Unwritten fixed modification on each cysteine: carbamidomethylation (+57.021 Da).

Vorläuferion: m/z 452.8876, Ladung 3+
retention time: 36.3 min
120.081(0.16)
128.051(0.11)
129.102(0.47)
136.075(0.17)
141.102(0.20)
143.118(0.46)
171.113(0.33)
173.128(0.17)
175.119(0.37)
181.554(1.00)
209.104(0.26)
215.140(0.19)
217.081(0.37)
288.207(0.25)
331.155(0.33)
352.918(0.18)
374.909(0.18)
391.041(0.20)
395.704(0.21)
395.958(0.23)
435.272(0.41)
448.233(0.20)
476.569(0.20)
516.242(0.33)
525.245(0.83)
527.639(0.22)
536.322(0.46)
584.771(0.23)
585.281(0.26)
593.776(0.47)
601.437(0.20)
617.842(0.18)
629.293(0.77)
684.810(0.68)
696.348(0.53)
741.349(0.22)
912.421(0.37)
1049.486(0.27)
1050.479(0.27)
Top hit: VAHHTDCTFIR (confident)
PTMs: only the fixed ones
Matched intensity: 56%
Bonds covered: 9 of 10
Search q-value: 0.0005
Source protein: 26S proteasome regulatory subunit 8 (Psmc5, P62196)
Location: 203-213
Taxon: Mus musculus
Measured neutral mass: 1355.641 Da
Peptide ends: one end was not made by the enzyme
Peak assignments: 120.081 immonium F; 143.118 a2; 171.113 b2; 175.119 y1; 209.104 int AH; 217.081 int TD; 288.207 y2; 331.155 b6++; 435.272 y3; 516.242 y8-H2O++; 525.245 y8++; 536.322 y4; 584.771 y9-H2O++; 593.776 y9++; 629.293 y10++; 696.348 y5; 912.421 y7; 1049.486 y8

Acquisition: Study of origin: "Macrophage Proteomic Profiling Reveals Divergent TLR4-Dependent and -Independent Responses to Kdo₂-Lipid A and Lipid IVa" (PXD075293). Origin (species): Mus musculus. Conditions of this sample: strain: immortalized bone-marrow-derived macrophages (iBMDM); material: cells; genotype: wild type; treatment: Pam3CSK4 priming then transfected Kdo2-lipid A (double stimulation); time: 6 h priming then 24 h transfection. enzyme=trypsin. Precursors were fragmented using HCD; instrument: LTQ Orbitrap Elite.